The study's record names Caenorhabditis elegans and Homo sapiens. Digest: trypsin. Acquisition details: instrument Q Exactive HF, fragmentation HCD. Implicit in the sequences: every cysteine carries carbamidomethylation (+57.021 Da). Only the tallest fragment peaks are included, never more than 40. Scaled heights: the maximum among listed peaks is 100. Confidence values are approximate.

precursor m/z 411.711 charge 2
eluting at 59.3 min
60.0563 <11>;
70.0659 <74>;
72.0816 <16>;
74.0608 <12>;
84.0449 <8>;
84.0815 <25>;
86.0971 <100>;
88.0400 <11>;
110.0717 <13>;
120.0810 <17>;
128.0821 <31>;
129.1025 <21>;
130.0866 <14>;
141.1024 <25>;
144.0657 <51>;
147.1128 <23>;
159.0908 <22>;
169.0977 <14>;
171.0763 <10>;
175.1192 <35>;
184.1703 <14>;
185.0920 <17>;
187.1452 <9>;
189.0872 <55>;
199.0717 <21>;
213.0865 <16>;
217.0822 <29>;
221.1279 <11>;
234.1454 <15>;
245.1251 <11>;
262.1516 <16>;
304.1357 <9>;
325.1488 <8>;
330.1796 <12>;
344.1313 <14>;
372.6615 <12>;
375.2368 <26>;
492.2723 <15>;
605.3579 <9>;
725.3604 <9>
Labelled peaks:
147.1128: y1
234.1454: y2
725.3604: y6
169.0977: b2
129.1025: y1-H2O
130.0866: y1-NH3
141.1024: a2
70.0659: immonium P
84.0815: immonium K-NH3
120.0810: immonium F
159.0908: immonium W
Likeliest peptide: PASFWSK
Posterior probability: 0.75